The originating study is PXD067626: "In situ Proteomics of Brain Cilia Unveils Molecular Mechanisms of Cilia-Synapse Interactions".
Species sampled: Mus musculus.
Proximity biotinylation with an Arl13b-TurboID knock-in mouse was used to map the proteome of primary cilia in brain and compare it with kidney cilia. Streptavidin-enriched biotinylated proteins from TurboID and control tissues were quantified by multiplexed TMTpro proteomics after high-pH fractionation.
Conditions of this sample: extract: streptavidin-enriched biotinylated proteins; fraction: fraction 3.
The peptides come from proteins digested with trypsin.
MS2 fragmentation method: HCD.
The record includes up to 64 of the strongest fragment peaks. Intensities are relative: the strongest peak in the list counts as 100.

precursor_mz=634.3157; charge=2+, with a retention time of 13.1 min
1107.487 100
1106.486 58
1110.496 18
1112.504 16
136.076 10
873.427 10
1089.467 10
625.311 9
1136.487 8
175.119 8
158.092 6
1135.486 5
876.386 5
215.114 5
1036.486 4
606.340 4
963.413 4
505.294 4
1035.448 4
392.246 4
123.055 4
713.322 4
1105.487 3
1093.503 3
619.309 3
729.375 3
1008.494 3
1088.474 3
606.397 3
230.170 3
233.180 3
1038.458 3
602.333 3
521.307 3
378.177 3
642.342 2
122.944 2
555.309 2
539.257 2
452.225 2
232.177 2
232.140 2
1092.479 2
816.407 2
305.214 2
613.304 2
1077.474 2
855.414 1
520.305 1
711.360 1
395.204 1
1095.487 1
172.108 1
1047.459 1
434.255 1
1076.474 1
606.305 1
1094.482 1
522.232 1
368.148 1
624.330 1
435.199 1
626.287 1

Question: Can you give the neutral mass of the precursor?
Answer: Evaluating 2 × (m/z − 1.00728) gives 1266.617 Da.

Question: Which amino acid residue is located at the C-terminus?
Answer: That is arginine (R).

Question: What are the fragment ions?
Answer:
175.119  y1
232.140  y2
395.204  y3
452.225  y4
539.257  y5
626.287  y6
713.322  y7
876.386  y8
392.246  b1
555.309  b2
642.342  b3
729.375  b4
816.407  b5
873.427  b6
1036.486  b7
1093.503  b8
158.092  y1-NH3
215.114  y2-NH3
378.177  y3-NH3
435.199  y4-NH3
522.232  y5-NH3
624.330  b3-H2O
711.360  b4-H2O
855.414  b6-H2O
1008.494  a7
625.311  precursor-H2O²⁺
136.076  immonium Y
305.214  whole tag

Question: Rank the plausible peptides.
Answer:
- [+304.2071]-SYSSSGYGR	confident, 99%

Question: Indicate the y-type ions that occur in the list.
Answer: y1, y2, y3, y4, y5, y6, y7 and y8.